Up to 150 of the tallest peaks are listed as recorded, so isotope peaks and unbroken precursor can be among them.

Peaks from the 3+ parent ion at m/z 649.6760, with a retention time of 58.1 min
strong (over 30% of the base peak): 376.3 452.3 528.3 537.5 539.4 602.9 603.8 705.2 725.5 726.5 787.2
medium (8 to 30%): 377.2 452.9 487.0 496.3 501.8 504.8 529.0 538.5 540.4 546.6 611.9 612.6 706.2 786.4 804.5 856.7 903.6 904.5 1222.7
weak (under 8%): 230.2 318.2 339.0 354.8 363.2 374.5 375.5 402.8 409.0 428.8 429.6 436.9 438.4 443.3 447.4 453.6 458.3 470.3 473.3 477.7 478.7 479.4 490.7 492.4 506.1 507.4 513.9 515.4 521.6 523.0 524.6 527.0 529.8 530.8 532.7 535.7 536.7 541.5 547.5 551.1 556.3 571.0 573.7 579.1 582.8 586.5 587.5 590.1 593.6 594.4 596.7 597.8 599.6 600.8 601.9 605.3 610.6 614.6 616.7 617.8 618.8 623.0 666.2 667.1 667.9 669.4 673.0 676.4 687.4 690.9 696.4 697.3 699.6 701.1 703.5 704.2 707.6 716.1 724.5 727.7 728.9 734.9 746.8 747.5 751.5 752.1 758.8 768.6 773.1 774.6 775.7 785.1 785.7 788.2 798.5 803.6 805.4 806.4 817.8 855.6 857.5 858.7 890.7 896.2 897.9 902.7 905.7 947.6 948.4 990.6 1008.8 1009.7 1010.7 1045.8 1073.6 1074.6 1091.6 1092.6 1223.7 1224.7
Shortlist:
#1 [+229.1629]-VAM[+15.9949]EAGVSTMWYK[+229.1629] [0.99]
Chemical formula: C82[13C]8H141N17[15N]2O24S2; Monoisotopic mass: 1946.0047 Da; Bonds covered: 9 of 12; Neutral mass: 1946.006 Da; Order not fixed by the main ion series: V1-E4
Matched peaks:
376.3: y1+
377.2: y1+ isotope
452.3: b7++
487.0: b8-H2O++
496.3: b8++
537.5: b9-H2O++
539.4: y2+
540.4: y2+ isotope
546.6: b9++
602.9: b10-H2O++
611.9: b10++
676.4: b4+
705.2: b11++
725.5: y3+
726.5: y3+ isotope
747.5: b5+
786.4: b12++ or b6-H2O+
804.5: b6+
805.4: b6+ isotope
856.7: y4+
857.5: y4+ isotope
903.6: b7+
904.5: b7+ isotope
990.6: b8+
1073.6: b9-H2O+
1074.6: b9-H2O+ isotope
1091.6: b9+
1092.6: b9+ isotope
1222.7: b10+
1223.7: b10+ isotope

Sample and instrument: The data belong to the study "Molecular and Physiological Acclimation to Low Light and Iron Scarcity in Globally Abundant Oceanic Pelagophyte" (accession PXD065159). Sampled organism(s): Pelagomonas calceolata. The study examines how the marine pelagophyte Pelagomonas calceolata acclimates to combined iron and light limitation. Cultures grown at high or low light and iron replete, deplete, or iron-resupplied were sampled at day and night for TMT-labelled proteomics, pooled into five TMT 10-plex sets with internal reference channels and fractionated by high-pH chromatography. Experimental condition: strain: CCMP1756; material: cells; medium: Aquil synthetic seawater; mixed conditions: iron replete, deplete and resupply at high and low light, day and night, plus pooled reference; fraction: 4. Proteins were cut into peptides with trypsin. Acquired on LTQ Orbitrap Velos with CID. MS2 resolution: low (0.5 m/z tolerance).